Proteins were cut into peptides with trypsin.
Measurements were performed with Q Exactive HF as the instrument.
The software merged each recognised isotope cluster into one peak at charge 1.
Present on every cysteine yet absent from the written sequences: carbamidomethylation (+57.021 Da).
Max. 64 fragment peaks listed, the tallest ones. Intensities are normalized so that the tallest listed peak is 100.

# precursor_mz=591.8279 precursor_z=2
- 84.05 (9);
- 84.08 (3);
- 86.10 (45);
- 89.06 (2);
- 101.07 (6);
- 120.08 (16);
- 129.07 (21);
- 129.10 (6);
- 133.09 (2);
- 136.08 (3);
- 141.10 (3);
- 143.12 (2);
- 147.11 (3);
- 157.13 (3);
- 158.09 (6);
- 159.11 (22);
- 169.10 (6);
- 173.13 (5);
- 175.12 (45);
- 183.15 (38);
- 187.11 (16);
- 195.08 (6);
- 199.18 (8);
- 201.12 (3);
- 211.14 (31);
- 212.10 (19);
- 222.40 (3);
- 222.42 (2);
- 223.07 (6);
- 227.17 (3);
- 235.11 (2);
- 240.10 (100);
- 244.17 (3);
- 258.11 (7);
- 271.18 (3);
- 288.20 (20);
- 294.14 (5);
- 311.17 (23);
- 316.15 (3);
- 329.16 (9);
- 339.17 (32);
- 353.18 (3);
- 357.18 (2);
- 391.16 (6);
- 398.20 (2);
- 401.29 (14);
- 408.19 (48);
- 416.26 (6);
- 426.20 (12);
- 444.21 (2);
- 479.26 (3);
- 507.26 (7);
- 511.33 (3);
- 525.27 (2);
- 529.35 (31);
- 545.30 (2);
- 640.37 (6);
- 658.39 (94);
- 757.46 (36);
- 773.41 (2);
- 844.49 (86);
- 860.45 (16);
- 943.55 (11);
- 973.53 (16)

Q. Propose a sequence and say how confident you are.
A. [-17.0265]-QQVSVEQILR - confident, 99%

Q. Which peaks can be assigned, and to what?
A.
- a1, 84.05
- immonium L/I, 86.10
- immonium Q, 101.07
- y1-NH3, 158.09
- int. VS-CO, 159.11
- int. VS-H2O, 169.10
- y1, 175.12
- int. VS, 187.11
- int. IL-CO, 199.18
- a2, 212.10
- b2-NH3, 223.07
- int. IL, 227.17
- b2, 240.10
- int. EQ, 258.11
- y2-NH3, 271.18
- y2, 288.20
- a3, 311.17
- int. SVE, 316.15
- b3, 339.17
- int. VEQ, 357.18
- a4, 398.20
- y3, 401.29
- b4-H2O, 408.19
- b4, 426.20
- int. SVEQ, 444.21
- b5-H2O, 507.26
- y4-H2O, 511.33
- b5, 525.27
- y4, 529.35
- y5, 658.39
- y6, 757.46
- y7, 844.49
- y8, 943.55

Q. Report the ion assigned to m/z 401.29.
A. m/z 401.29 is due to y3, that is, the last 3 residues (ILR), charge 1+.

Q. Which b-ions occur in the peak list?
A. b2, b3, b4 and b5.

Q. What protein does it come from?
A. Ysc84 actin-binding domain-containing protein (BJF96_g4041, A0A2J8C6X9), residues 485 to 494.

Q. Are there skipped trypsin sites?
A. None present.